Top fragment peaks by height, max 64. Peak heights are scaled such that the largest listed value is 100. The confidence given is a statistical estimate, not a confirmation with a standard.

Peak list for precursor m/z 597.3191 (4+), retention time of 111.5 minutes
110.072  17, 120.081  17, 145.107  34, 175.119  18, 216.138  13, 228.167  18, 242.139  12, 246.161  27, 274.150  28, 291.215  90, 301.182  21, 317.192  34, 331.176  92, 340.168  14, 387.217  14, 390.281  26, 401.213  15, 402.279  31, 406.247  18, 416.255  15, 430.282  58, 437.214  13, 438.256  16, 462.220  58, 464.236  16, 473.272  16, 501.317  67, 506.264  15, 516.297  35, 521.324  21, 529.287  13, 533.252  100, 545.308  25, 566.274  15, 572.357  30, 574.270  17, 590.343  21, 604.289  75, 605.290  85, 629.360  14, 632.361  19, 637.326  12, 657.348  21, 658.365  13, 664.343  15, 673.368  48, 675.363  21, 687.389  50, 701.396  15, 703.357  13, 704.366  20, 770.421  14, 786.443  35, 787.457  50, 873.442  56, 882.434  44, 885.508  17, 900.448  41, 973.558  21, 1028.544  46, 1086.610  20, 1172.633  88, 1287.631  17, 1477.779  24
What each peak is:
m/z 291.22: y1 +K[iTRAQ4plex]
m/z 406.25: y2 +D
m/z 438.26: y6 2+
m/z 1172.63: y9 +PAE
m/z 246.16: b1 +[iTRAQ4plex]-T
m/z 317.19: b2 +A
m/z 430.28: b3 +L
m/z 501.32: b4 +A
m/z 572.36: b5 +A
m/z 687.39: b6 +D
m/z 873.44: b8 +AD
m/z 701.40: y5-H2O
m/z 529.29: y8-H2O 2+
m/z 402.28: a3
Peptide: [iTRAQ4plex]-TALAADADLLDPAEREALDK[iTRAQ4plex]
How sure: 99%
Runners-up: none
Mods: an iTRAQ 4-plex tag on the N-terminus and an iTRAQ 4-plex tag on K20
Matched intensity: 30%
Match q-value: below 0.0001
From protein: Chaperone protein HscA homolog (hscA, B5ENY5)
Taxon: Acidithiobacillus ferrooxidans
Stretches of unproven order: A7-D8, L9-D11, P12-E14, R15-L18

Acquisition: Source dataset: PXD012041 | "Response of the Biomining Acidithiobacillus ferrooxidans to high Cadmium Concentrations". The sample derives from Acidithiobacillus ferrooxidans ATCC 53993. For digestion, trypsin was used. The experiment used TripleTOF 5600 as its mass spectrometer.